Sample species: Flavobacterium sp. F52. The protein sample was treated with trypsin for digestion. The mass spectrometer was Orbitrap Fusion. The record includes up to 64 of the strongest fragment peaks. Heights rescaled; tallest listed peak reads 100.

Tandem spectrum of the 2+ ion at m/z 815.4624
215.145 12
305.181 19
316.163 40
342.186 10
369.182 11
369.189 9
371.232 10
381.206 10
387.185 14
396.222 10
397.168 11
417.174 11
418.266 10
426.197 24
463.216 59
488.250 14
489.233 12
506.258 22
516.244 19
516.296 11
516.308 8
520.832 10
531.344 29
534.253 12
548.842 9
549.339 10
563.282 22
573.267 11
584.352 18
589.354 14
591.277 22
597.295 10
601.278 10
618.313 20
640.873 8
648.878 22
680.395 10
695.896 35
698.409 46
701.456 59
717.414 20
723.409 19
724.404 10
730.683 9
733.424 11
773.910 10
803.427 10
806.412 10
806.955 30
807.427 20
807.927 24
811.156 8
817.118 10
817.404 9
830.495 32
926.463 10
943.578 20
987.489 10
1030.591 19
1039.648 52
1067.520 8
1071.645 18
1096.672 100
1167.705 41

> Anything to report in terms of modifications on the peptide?
Modifications to report: none.

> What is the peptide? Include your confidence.
FSVEAGPQLGILLSAK [secure]

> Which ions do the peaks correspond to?
1096.672 y11, 463.216 b4, 701.456 y7, 1039.648 y10, 698.409 y14^2+, 1167.705 y12, 316.163 b3-H2O, 806.955 p-NH3^2+, 531.344 y5, 563.282 a6, 648.878 y13^2+, 591.277 b6, 506.258 a5, 305.181 y3, 516.244 b5-H2O, 584.352 y12^2+, 387.185 int(SVEA), 534.253 b5, 733.424 y15-NH3^2+, 573.267 b6-H2O, 418.266 y4, 549.339 y11^2+ M+1, 396.222 int(GPQL), 548.842 y11^2+

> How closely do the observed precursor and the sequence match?
The theoretical value, m/z 815.4642, yields a relative error of -2.2 ppm.

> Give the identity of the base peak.
It is y11 at m/z 1096.672: the last 11 residues (GPQLGILLSAK), charge 1+.

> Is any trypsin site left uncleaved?
No missed sites.

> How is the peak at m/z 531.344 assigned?
Ion: y5. m/z: 531.344. Corresponds to the last 5 residues (LLSAK), charge 1+.